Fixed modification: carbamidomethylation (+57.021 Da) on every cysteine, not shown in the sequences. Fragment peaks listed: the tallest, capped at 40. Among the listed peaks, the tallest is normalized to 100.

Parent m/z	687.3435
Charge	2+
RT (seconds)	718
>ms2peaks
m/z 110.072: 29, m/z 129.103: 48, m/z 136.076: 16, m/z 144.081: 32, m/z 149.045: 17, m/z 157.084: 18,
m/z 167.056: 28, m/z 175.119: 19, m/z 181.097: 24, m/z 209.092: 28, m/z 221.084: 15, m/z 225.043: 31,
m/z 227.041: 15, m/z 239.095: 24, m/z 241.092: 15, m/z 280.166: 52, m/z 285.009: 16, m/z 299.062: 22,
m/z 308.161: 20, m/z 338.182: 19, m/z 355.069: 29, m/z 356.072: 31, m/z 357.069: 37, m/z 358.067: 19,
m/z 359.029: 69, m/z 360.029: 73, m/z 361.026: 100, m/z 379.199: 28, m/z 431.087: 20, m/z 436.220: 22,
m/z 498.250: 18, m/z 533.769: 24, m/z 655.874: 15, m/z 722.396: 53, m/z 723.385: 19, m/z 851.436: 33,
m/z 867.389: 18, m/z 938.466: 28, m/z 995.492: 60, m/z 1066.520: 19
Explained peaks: y6 (722.40); y7 +E (851.44); y8 +S (938.47); y9 +G (995.49); y9++ (498.25); y10 +A (1066.52); y10++ (533.77); b2 +[Gln->pyro-Glu]-QP (209.09); b3 +V (308.16); b4 +A (379.20); b5 +G (436.22); y1-H2O (129.10); a2 (181.10); a3 (280.17); Imm-Y (136.08)
First choice: [Gln->pyro-Glu]-QPVAGSEGAQYRK [99%]
Intensity explained: 39%; Bonds covered: 6 of 12; Protein's organism: Homo sapiens; Order not fixed by the main ion series: Q1-P2, G8-K13

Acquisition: Organism of origin: Homo sapiens. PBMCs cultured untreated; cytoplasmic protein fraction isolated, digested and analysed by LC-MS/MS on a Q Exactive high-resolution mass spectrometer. The sample: material: peripheral blood mononuclear cells; treatment: untreated control; extract: cytoplasmic proteins; method: LC-MS/MS, Q Exactive. The enzyme used for digestion was trypsin. Tandem mass spectra were obtained by HCD.